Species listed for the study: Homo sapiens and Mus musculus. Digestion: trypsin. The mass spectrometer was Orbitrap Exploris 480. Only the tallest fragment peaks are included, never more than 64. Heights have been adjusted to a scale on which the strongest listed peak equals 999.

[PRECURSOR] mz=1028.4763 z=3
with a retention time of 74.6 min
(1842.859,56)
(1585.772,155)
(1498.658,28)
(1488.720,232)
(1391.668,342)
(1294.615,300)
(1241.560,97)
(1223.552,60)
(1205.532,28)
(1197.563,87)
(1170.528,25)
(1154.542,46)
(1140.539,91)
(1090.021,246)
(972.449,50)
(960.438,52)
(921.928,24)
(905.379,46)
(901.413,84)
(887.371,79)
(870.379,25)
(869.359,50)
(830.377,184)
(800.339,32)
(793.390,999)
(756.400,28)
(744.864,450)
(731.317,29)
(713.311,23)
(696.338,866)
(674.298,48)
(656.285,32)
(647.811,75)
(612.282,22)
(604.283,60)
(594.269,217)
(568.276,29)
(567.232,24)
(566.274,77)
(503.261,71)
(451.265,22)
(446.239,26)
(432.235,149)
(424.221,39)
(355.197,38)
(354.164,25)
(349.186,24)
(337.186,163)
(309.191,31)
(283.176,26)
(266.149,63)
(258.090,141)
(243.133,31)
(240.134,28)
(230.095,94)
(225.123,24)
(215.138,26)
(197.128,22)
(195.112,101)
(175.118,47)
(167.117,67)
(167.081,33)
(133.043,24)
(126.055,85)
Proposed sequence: ELESSGAGSSPPAAPC(cam)PPPPGPAAAPEGDWAR (confidence 99%)
PTMs: carbamidomethylation on C16
Molecular formula: C133H199N37O46S
Precursor mass error: -0.6 ppm
Share of listed intensity explained: 89%
Bond coverage: 18 of 31
Species: Homo sapiens
Residues the ladder does not order: E1-L2, E3-A7, P11-A13, P15-C16, P22-A23, P26-E27, G28-D29, W30-A31
Peak labels: y16 2+ at 793.390, y14 2+ at 696.338, y15 2+ at 744.864, y14 at 1391.668, y13 at 1294.615, y22 2+ at 1090.021, y15 at 1488.720, int(PPAAPC(cam)) at 594.269, y7 at 830.377, int(PPAA) at 337.186, y16 at 1585.772, y3 at 432.235, int(PC(cam)) at 258.090, int(PP) at 195.112, b14 at 1241.560, int(PC(cam)-CO) at 230.095, y11 at 1140.539, y12 at 1197.563, y8 at 901.413, b10-H2O at 887.371, y13 2+ at 647.811, int(PP-CO) at 167.117, int(PPA) at 266.149, y5 at 604.283, b14-H2O at 1223.552, y18 at 1842.859, y9 at 972.449, b7 at 674.298, y1 at 175.118, b10 at 905.379, b7-H2O at 656.285, b9-H2O at 800.339, b2 at 243.133, b8 at 731.317, int(PAA) at 240.134, b16 at 1498.658, int(PPPPG) at 446.239, a2 at 215.138, b13 at 1170.528, b3-H2O at 354.164, imm(C(cam)) at 133.043, b2-H2O at 225.123, int(PPPG) at 349.186, y18 2+ at 921.928, b8-H2O at 713.311